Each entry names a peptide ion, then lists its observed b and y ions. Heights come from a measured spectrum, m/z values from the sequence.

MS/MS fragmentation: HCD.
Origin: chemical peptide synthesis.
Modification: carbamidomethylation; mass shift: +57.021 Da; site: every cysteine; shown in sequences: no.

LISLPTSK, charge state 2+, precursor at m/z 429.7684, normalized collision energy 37
147.113 6 y1
227.175 9 b2
234.145 38 y2
314.207 2 b3
335.193 16 y3
432.245 100 y4
545.329 5 y5
632.361 19 y6
745.445 2 y7

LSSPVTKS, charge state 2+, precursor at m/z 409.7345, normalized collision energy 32
201.123 54 b2
234.145 47 y2
266.160 83 y5++
335.193 100 y3
385.208 32 b4
434.261 38 y4
531.314 100 y5
618.346 57 y6
705.378 84 y7

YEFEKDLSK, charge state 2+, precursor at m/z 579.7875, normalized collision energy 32
147.113 44 y1
234.145 29 y2
293.113 76 b2
347.229 28 y3
433.735 42 y7++
440.182 8 b3
462.256 24 y4
498.256 23 y8++
569.224 4 b4
590.351 35 y5
697.319 2 b5
719.393 30 y6
812.346 16 b6
866.462 100 y7
925.430 6 b7
995.504 22 y8
1012.462 4 b8

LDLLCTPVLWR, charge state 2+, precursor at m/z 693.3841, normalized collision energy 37
175.119 22 y1
229.118 50 b2
335.705 3 y5++
342.202 43 b3
361.198 14 y2
474.282 9 y3
573.351 5 y4
670.404 75 y5
771.451 38 y6
931.482 100 y7
1044.566 36 y8
1157.650 7 y9
1272.677 6 y10

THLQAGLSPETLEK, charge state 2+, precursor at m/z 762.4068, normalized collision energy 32
147.113 9 y1
239.114 100 b2
276.155 8 y2
352.198 50 b3
361.203 1 b7++
389.239 6 y3
480.257 14 b4
490.287 11 y4
551.294 10 b5
568.291 2 b11++
608.315 5 b6
619.330 2 y5
711.883 9 y13++
716.383 29 y6
721.399 7 b7
803.415 16 y7
808.431 11 b8
916.499 4 y8
973.520 21 y9
1034.526 3 b10
1044.557 22 y10
1135.574 2 b11
1172.616 14 y11
1248.658 1 b12
1285.700 24 y12

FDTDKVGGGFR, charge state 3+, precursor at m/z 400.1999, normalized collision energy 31
175.119 9 y1
263.103 7 b2
360.711 10 y7++
379.209 3 y3
418.225 5 y8++
436.230 10 y4
468.749 7 y9++
493.252 100 y5
526.262 8 y10++
592.320 67 y6
720.415 11 y7
835.442 8 y8

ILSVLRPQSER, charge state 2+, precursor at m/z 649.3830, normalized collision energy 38
175.119 100 y1
227.175 50 b2
304.162 5 y2
314.207 32 b3
413.276 4 b4
492.783 6 y8++
519.252 4 y4
536.299 5 y9++
592.841 18 y10++
616.305 85 y5
682.461 13 b6
1123.647 20 b10

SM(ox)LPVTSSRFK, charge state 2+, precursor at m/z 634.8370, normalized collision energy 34
147.113 4 y1
235.075 59 b2
348.159 9 b3
461.261 13 y8++
517.803 3 y9++
537.314 3 y4
624.346 9 y5
725.394 22 y6
824.462 9 y7
921.515 100 y8
1034.599 14 y9

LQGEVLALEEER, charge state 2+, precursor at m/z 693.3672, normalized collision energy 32
175.119 11 y1
242.150 38 b2
299.171 10 b3
304.162 11 y2
428.214 7 b4
433.204 8 y3
527.282 4 b5
562.247 12 y4
675.331 20 y5
746.368 45 y6
859.452 51 y7
958.520 31 y8
1087.563 8 y9
1144.584 100 y10
1272.643 2 y11

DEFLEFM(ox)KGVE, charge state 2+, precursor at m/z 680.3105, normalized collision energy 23
148.060 66 y1
245.077 71 b2
247.129 14 y2
304.150 4 y3
392.145 100 b3
432.245 13 y4
484.742 8 y8++
505.229 34 b4
528.739 3 b8++
557.250 49 b9++
558.276 47 y9++
579.281 23 y5
606.784 25 b10++
622.797 1 y10++
634.272 22 b5
726.349 61 y6
781.340 6 b6
855.392 82 y7
928.376 7 b7
968.476 47 y8
1056.471 5 b8
1113.492 37 b9
1115.544 15 y9
1212.561 38 b10

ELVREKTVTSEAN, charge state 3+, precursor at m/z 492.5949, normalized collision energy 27
133.061 100 y1
204.098 15 y2
243.134 6 b2
498.303 3 b4
528.806 3 b9++
572.322 6 b10++
617.325 2 y11++
627.346 4 b5
636.843 24 b11++
672.362 27 b12++
755.441 2 b6
856.489 1 b7
955.557 3 b8
1056.605 2 b9

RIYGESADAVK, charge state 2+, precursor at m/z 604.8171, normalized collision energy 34
147.113 45 y1
246.181 16 y2
270.192 3 b2
317.218 15 y3
353.680 2 b6++
389.198 2 b7++
432.245 3 y4
433.256 4 b3
446.712 8 b8++
482.230 2 b9++
490.277 2 b4
590.314 2 y6
619.320 15 b5
706.352 10 b6
776.378 1 y8
777.389 8 b7
892.416 100 b8
939.442 2 y9
963.453 62 b9
1052.526 1 y10
1062.521 21 b10

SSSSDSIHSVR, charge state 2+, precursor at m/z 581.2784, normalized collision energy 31
175.071 40 b2
175.119 29 y1
262.103 4 b3
274.187 7 y2
349.701 13 y6++
361.219 56 y3
407.214 5 y7++
450.730 33 y8++
464.162 5 b5
494.246 79 y9++
498.278 100 y4
537.762 42 y10++
551.194 4 b6
611.362 30 y5
698.394 55 y6
801.337 7 b8
813.421 46 y7
900.453 60 y8
987.485 64 y9